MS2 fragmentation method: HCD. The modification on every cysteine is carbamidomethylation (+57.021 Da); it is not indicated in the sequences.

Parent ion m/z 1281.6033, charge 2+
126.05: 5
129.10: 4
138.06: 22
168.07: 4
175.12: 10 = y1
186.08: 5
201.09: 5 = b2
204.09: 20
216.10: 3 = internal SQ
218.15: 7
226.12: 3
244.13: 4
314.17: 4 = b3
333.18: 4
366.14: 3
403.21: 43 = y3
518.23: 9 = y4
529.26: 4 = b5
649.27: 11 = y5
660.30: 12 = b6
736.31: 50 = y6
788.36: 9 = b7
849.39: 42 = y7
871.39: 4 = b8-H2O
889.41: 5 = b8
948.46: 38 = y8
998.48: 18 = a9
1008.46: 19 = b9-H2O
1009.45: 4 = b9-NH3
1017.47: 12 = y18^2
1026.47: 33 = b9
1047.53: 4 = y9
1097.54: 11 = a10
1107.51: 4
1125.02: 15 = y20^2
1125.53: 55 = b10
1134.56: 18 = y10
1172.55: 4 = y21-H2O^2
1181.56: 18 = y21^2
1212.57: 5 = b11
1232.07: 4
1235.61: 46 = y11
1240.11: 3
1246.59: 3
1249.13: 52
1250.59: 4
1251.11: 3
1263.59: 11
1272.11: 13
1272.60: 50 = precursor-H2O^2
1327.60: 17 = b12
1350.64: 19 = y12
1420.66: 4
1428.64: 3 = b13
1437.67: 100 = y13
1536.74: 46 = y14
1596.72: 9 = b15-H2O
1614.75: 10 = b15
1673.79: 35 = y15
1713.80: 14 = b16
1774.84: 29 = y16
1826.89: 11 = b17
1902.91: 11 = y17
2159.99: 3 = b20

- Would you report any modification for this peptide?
  No modification to report.

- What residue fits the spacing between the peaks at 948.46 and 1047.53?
  The gap is 99.07, which matches valine (V), residue mass 99.07.

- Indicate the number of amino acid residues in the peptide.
  Number of residues: 23.

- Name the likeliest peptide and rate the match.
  {"AELSQMQTHVSDTSVVLSMDNNR": "near certain, 99%"}

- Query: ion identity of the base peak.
  The ion y13 gives the peak at m/z 1437.67; it corresponds to the last 13 residues (SDTSVVLSMDNNR), charge 1+.

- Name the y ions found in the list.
  y1, y3, y4, y5, y6, y7, y8, y9, y10, y11, y12, y13, y14, y15, y16, y17, y18, y20 and y21.